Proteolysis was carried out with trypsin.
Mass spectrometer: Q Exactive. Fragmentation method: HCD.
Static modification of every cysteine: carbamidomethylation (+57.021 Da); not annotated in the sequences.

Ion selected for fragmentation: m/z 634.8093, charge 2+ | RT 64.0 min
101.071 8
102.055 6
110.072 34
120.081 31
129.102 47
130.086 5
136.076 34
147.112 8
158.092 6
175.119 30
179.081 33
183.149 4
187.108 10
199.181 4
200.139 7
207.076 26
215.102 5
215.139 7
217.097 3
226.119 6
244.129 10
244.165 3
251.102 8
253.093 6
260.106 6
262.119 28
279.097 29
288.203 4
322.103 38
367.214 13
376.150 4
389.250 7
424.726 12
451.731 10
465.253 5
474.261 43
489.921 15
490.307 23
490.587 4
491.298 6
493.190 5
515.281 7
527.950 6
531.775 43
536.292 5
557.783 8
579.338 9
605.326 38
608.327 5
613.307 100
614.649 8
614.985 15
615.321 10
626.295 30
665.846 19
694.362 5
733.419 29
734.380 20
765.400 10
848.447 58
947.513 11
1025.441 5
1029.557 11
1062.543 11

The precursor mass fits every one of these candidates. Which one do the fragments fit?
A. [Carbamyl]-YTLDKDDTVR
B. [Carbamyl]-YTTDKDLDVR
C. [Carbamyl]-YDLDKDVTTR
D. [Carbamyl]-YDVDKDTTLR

Which one? D, [Carbamyl]-YDVDKDTTLR.

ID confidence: 90%
Assignments:
mz,ion
175.119,y1
288.203,y2
389.250,y3
605.326,y5
733.419,y6
367.214,y6++
848.447,y7
424.726,y7++
947.513,y8
474.261,y8++
1062.543,y9
531.775,y9++
207.076,b1
322.103,b2
158.092,y1-NH3
465.253,y8-H2O++
179.081,a1
626.295,precursor-NH3++
187.108,int(DV-CO)
215.102,int(DV)
215.139,int(TL)
244.129,int(DK)
136.076,imm. Y